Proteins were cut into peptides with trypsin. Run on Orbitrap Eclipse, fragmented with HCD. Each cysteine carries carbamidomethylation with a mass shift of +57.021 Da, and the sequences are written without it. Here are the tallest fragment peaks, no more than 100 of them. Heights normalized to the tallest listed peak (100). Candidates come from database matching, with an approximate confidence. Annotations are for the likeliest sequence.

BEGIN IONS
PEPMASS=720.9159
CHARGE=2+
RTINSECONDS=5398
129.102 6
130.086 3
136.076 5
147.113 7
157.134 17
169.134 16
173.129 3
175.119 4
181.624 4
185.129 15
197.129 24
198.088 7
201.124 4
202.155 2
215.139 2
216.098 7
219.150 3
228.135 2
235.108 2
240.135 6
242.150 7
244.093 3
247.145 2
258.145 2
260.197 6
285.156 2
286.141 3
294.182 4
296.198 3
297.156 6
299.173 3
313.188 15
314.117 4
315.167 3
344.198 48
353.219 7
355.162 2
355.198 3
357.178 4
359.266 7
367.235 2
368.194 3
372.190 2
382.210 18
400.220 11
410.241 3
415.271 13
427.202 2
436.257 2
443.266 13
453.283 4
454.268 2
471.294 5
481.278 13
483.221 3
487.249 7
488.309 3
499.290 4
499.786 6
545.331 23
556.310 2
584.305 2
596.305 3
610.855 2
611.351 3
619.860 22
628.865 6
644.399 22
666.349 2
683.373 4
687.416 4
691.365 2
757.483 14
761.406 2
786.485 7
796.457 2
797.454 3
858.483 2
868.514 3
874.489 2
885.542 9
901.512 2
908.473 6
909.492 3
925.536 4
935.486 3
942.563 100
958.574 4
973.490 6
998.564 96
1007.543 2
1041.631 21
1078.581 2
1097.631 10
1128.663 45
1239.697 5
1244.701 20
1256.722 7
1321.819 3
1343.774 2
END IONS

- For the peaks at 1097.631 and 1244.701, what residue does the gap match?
  The peaks are 147.070 apart, matching phenylalanine (F) with residue mass 147.068.

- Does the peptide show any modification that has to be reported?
  No.

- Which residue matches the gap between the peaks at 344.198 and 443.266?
  Gap of 99.068 observed, consistent with residue mass 99.068 for valine (V).

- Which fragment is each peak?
  a2 (169.134), y1 (175.119), b2 (197.129), internal-DVA (286.141), b3 (344.198), a4 (415.271), b4 (443.266), y9++ (499.786), y6 (687.416), y7 (786.485), y8 (901.512), y9 (998.564), y10 (1097.631), y11 (1244.701), y12 (1343.774)

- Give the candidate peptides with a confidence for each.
  PVFVPDVALITNR
Probability: 99%

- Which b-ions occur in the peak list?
  b2, b3 and b4.

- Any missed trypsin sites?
  Count: 0.

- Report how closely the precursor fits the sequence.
  Error in ppm: +2.5 (calculated m/z 720.9141).

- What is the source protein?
  Protein O-linked-mannose beta-1,4-N-acetylglucosaminyltransferase 2 (Pomgnt2, G3H976), residues 146 to 158.